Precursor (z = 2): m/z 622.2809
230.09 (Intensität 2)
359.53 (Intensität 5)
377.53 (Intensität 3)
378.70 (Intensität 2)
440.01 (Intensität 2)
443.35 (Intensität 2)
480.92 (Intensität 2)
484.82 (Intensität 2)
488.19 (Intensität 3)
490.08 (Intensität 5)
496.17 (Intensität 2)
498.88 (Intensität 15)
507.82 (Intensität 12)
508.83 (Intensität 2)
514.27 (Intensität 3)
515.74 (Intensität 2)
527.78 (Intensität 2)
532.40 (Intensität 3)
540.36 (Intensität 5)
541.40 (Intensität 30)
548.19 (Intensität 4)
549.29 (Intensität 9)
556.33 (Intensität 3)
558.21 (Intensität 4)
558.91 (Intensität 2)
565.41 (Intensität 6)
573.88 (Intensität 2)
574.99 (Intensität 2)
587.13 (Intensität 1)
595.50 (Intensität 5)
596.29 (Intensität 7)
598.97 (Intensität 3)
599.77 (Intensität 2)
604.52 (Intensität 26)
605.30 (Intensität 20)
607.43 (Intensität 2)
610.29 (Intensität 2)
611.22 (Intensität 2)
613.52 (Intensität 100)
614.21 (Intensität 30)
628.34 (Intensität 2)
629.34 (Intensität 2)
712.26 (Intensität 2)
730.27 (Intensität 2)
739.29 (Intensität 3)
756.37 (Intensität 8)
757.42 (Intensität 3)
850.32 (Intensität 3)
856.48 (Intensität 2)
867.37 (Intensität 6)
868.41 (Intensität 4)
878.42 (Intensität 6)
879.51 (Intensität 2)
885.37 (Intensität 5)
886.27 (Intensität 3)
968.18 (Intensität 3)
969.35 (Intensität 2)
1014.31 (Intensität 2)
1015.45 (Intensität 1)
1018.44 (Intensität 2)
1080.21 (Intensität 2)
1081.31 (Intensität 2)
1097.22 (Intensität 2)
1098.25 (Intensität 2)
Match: NDEEKNHTEK, near certain
Modified residues: none
Calculated monoisotopic mass: 1242.5477 Da
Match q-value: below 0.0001
From protein: Gelsolin-related protein (BEMITA_LOCUS9370, A0A7S5HGL8)
Species: Bemisia tabaci
Observed mass: 1242.547 Da
Assigned peaks: 230.09 -> b2, 443.35 -> y7^2, 488.19 -> b4, 498.88 -> y8-H2O^2, 507.82 -> y8^2, 514.27 -> y4, 549.29 -> b9^2, 565.41 -> y9^2, 610.29 -> y5-H2O, 613.52 -> precursor-H2O^2, 614.21 -> precursor-NH3^2, 628.34 -> y5, 730.27 -> b6, 739.29 -> y6-NH3, 756.37 -> y6, 757.42 -> y6 M+1, 850.32 -> b7-NH3, 867.37 -> b7, 885.37 -> y7, 886.27 -> y7 M+1

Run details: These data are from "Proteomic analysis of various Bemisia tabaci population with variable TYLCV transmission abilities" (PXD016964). Sample: Bemisia tabaci. Digestion was done with trypsin. Acquisition instrument: LTQ Orbitrap Velos. Fragment m/z values are accurate only to about 0.5.